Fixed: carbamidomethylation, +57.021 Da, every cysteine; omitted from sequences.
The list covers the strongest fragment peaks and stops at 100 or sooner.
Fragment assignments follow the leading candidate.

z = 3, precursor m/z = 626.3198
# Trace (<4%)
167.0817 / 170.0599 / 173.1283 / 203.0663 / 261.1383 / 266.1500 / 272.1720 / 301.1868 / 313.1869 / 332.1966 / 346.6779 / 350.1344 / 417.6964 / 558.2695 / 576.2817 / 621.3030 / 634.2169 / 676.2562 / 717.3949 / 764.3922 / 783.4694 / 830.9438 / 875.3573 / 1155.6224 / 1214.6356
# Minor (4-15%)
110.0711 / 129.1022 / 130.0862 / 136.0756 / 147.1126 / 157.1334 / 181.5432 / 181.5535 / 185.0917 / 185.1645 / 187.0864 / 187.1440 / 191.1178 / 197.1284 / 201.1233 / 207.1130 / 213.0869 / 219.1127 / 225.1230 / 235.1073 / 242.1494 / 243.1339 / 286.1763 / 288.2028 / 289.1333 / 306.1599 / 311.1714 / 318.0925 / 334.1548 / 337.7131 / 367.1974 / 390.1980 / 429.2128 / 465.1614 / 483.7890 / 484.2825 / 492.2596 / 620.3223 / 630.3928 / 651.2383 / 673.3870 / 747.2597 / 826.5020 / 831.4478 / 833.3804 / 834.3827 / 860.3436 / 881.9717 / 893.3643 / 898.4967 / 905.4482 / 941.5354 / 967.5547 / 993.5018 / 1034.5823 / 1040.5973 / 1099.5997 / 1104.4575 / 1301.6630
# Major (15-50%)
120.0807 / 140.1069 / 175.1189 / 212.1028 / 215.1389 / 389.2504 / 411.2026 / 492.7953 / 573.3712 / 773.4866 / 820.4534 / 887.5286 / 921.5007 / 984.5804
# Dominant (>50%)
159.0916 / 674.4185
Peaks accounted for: 120.0807 (immonium F), 159.0916 (immonium W), 173.1283 (int(VT-CO)), 175.1189 (y_1), 185.0917 (int(DP-CO)), 201.1233 (int(VT)), 203.0663 (int(SD)), 207.1130 (int(FS-CO)), 212.1028 (int(PN)), 213.0869 (int(DP)), 215.1389 (a_2), 225.1230 (b_2-H2O), 235.1073 (int(FS)), 243.1339 (b_2), 286.1763 (int(TK(+56.03))), 288.2028 (y_2), 306.1599 (int(WF-CO)), 311.1714 (int(PNV)), 318.0925 (int(SDD)), 334.1548 (int(WF)), 337.7131 (y_5^2+), 350.1344 (int(FSD)), 389.2504 (y_3), 411.2026 (b_3-H2O), 429.2128 (b_3), 465.1614 (int(FSDD)), 483.7890 (y_8-H2O^2+), 484.2825 (y_8-NH3^2+), 492.7953 (y_8^2+), 558.2695 (b_4-H2O), 573.3712 (y_4), 576.2817 (b_4), 674.4185 (y_5), 773.4866 (y_6), 875.3573 (b_7-H2O), 887.5286 (y_7), 893.3643 (b_7), 967.5547 (y_8-NH3), 984.5804 (y_8), 1099.5997 (y_9), 1104.4575 (b_9), 1214.6356 (y_10), 1301.6630 (y_11)
Peptide: ELWFSDDPNVTK(+56.03)TLR [0.90]
Chemical formula: C85H129N21O27
Monoisotopic mass: 1875.9367 Da
Cleavages seen: 13 of 14
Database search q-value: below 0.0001
Protein: Apoptosis-inducing factor 1, mitochondrial (AIFM1, O95831)
Organism: Homo sapiens
Precursor neutral mass: 1875.938 Da

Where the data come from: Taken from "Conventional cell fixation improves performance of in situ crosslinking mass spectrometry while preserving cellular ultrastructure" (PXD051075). Species listed for the study: Escherichia coli and Homo sapiens. Conditions of this sample: strain: A549; material: cells; treatment: 4% formaldehyde fixation; dose: 1 mM labeling reagent; time: 30 min labeling; medium: Ham's F-12K with 10% FBS. Protease: trypsin. Mass spectrometer: Orbitrap Eclipse. Fragmentation method: HCD.